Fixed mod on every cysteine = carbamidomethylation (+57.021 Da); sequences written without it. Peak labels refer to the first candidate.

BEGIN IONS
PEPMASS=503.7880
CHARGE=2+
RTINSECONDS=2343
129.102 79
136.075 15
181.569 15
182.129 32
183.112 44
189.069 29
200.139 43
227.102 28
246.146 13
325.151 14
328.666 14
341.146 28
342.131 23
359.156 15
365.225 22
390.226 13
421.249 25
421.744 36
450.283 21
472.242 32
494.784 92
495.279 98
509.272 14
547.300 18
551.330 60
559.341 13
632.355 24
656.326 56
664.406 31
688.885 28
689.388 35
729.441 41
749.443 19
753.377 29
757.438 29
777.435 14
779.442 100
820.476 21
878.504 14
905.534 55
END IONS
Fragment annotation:
779.442  y6
495.279  prec-NH3 2+
494.784  prec-H2O 2+
551.330  y4
200.139  a2
421.249  b7 2+
450.283  y3
878.504  y7
325.151  b3-H2O
390.226  y6 2+
Proposed sequence: QVDLTKRF
Confidence: 0.99
Other contenders: none found
PTMs: none
Chemical formula: C45H75N13O13
Calculated monoisotopic mass: 1005.5607 Da
Matched intensity: 36%
Measured neutral mass: 1005.561 Da
Stretches of unproven order: D3-L4, K6-R7

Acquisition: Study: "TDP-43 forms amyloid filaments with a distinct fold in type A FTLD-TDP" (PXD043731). The sample analysed here came from Homo sapiens. Peptides were produced with chymotrypsin as the protease. The instrument in this experiment was Orbitrap Eclipse; ions were fragmented by HCD.